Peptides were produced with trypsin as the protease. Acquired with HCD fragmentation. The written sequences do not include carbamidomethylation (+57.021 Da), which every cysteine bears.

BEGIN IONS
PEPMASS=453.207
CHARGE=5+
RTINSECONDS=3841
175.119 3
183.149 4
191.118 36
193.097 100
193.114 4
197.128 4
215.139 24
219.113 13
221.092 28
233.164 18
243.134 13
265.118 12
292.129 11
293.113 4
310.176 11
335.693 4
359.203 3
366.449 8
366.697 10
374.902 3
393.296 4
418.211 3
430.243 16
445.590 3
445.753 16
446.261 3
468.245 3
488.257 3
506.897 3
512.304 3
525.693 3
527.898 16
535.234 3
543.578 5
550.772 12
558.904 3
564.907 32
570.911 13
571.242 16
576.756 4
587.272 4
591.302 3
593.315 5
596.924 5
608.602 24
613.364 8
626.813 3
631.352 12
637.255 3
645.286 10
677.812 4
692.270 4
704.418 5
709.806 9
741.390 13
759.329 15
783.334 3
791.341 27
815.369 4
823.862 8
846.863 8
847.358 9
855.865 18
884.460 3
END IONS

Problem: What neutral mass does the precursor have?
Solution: (m/z − 1.00728) × 5 = 2260.999 Da.

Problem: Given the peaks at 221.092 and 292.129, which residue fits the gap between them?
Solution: The gap comes to 71.037. The residue that fits is alanine (A), residue mass 71.037.

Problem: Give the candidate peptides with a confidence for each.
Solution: {"GYAFIEYEHERDM[Oxidation]HSAYK": "confident, 99%"}

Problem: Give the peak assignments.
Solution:
191.118	int. AF-CO
193.097	a2
215.139	int. IE-CO
219.113	int. AF
221.092	b2
243.134	int. IE
265.118	int. EY-CO
292.129	b3
293.113	int. EY
310.176	y2
468.245	y4
527.898	y12+++
570.911	y13+++
571.242	y13+++ isotope
576.756	y9++
608.602	y14+++
645.286	y10++
677.812	y11-CH4SO++
709.806	y11++
791.341	y12++
823.862	y13-CH4SO++
846.863	y13-H2O++
847.358	y13-NH3++
855.865	y13++